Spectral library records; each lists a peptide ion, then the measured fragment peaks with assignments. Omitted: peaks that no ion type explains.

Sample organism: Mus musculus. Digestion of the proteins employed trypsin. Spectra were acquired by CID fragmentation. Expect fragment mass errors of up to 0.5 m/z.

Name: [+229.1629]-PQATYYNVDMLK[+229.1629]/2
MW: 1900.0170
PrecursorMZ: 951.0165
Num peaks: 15
376.30 24 y1
455.32 13 b2
526.34 15 b3
620.48 100 y3
627.30 21 b4
735.42 17 y4
790.40 30 b5
834.45 8 y5
941.94 30 prec-H2O²⁺
953.45 8 b6
1111.57 25 y7
1274.65 16 y8
1281.79 98 b9
1375.71 21 y9
1525.74 19 b11
Posterior probability: 0.99

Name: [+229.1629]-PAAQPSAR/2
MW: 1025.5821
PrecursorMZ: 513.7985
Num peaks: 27
175.09 15 y1
246.08 3 y2
299.11 4 a1
370.19 10 a2
398.14 17 b2
413.10 29 y4-NH3
414.11 2 y4-NH3 iso1
430.09 22 y4
431.07 2 y4 iso1
441.20 2 a3
469.13 27 b3
470.08 4 b3 iso1
504.86 43 prec-H2O²⁺
540.05 2 y5-H2O
541.01 4 y5-NH3
558.06 11 y5
559.20 1 y5 iso1
597.13 100 b4
598.11 16 b4 iso1
629.08 21 y6
630.03 4 y6 iso1
700.04 15 y7
701.03 3 y7 iso1
763.16 4 b6-H2O
781.20 20 b6
782.28 2 b6 iso1
852.16 33 b7
Posterior probability: 0.98